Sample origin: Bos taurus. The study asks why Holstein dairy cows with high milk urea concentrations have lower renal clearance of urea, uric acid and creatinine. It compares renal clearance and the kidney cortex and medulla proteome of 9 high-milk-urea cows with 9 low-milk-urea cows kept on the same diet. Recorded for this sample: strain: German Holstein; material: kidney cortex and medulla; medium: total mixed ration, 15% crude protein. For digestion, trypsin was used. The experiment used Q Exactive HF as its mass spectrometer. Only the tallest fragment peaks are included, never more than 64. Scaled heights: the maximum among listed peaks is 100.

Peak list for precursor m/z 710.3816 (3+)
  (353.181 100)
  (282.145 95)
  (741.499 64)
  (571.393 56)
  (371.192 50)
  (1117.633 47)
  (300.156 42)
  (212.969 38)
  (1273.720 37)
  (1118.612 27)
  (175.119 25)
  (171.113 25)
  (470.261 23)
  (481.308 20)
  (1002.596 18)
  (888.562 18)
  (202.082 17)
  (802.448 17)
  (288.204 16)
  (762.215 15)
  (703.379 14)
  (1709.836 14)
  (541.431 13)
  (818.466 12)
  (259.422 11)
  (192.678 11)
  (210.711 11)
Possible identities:
1. (+27.99)-GLTAVSNNAGVDNFGLGLLLR: highly likely, 90%
Monoisotopic mass: 2128.1277 Da
Precursor error: -2.2 ppm
Share of listed intensity explained: 76%
Protein: Succinyl-CoA:3-ketoacid-coenzyme A transferase (OXCT1, A0A3Q1LIX4)
Location: 84-104
Protein's organism: Bos taurus
Fragment assignments: a2 (171.113), y1 (175.119), int(SN) (202.082), b3-H2O (282.145), y2 (288.204), b3 (300.156), b4-H2O (353.181), b4 (371.192), b5 (470.261), y5 (571.393), y7 (741.499), y8 (888.562), y9 (1002.596), y10 (1117.633), y12 (1273.720)